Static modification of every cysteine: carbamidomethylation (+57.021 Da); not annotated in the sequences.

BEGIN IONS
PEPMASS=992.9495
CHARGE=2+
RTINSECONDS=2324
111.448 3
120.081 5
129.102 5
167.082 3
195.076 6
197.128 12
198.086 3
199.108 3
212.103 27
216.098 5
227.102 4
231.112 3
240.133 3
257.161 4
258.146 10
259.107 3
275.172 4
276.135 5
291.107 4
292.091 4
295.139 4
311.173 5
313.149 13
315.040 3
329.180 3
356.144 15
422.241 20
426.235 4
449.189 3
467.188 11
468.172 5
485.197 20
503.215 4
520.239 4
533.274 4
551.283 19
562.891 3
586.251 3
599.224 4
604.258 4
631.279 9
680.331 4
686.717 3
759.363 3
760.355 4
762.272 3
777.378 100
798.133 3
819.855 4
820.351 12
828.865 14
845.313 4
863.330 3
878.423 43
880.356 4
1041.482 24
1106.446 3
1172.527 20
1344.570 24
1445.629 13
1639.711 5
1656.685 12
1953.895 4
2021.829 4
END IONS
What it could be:
  LTNPNTGDMYTPEEFQK | 99%
Modifications: none; Chemical formula: C86H129N21O31S; Calculated monoisotopic mass: 1983.8884 Da; Explained intensity: 79%; Protein: Deubiquitinase OTUD6B (OTUD6B, Q8N6M0); Location: 198-214; Species: Homo sapiens; Measured neutral mass: 1983.884 Da; Stretches of unproven order: L1-N3, G7-D8, Q16-K17
Ion assignments: 777.378 -> y6, 878.423 -> y7, 212.103 -> internal-NP, 1344.570 -> y11, 1041.482 -> y8, 485.197 -> internal-PNTGD, 422.241 -> y3, 1172.527 -> y9, 551.283 -> y4, 356.144 -> internal-PEE, 828.865 -> y14^2, 313.149 -> internal-TNP, 1445.629 -> y12, 820.351 -> y14-17^2, 197.128 -> b2-18, 258.146 -> y2-17, 276.135 -> internal-FQ, 120.081 -> imm F, 216.098 -> internal-TN, 311.173 -> b3-18, 1639.711 -> y14-17, 129.102 -> y1-18, 533.274 -> y4-18, 760.355 -> y6-17, 275.172 -> y2, 680.331 -> y5, 227.102 -> internal-PE, 257.161 -> y2-18, 503.215 -> internal-PEEF, 295.139 -> internal-TNP-18, 819.855 -> y14-18^2, 426.235 -> b4, 759.363 -> y6-18, 199.108 -> internal-TP, 329.180 -> b3, 198.086 -> internal-TN-18

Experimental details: Organism: Homo sapiens. Dissociation method: HCD.